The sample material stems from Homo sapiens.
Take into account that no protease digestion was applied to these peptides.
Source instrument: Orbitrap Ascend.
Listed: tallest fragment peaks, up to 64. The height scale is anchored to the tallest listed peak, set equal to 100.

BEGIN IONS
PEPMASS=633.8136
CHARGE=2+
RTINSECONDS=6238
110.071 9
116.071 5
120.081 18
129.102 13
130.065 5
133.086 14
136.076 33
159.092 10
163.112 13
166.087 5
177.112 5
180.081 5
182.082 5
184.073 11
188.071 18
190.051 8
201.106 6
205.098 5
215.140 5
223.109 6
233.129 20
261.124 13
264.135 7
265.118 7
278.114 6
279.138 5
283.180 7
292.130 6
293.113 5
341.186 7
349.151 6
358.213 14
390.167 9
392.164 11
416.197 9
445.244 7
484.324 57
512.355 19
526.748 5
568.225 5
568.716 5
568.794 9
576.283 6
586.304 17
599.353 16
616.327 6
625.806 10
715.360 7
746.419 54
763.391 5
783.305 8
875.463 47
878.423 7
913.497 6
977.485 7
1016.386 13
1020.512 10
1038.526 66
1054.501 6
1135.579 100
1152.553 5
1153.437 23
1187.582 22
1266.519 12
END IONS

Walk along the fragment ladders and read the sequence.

A precursor at m/z 633.8136 with charge 2+ means a neutral mass of 1265.613 Da.

y ions, from the C-terminus, starting at water plus a proton (19.018):
y1 116.071: +97.053 = P
y2 215.140: +99.069 = V
y4 484.324: +269.184 = tentatively L/I + R, order unknown
y5 599.353: +115.029 = D
y6 746.419: +147.066 = F
y7 875.463: +129.044 = E
y8 1038.526: +163.063 = Y
y9 1135.579: +97.053 = P
From the last y ion up to MH+: 131.04 = M

b ions, from the N-terminus, starting at a proton (1.007):
b? 392.164: +391.157 = a gap of unknown composition
b? 783.305: +391.141 = a gap of unknown composition

Combined: MPYEFD(269.184 Da)VP. These steps give only the mass of each gap.

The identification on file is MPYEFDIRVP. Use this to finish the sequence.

Gap 269.184 -> IR (269.185)
Total: 1265.611 Da calculated, 1265.613 Da from the precursor.

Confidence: very high, 99%
Interpreted peaks: 1135.579 (y9+), 1038.526 (y8+), 484.324 (y4+), 746.419 (y6+), 875.463 (y7+), 136.076 (imm Y), 233.129 (int. PY-CO), 120.081 (imm F), 599.353 (y5+), 261.124 (int. PY), 392.164 (b3+), 1020.512 (y8-H2O+), 390.167 (int. PYE), 783.305 (b6+), 265.118 (int. YE-CO), 201.106 (a2+), 576.283 (b9++), 116.071 (y1+), 526.748 (b8++), 215.140 (y2+), 293.113 (int. YE)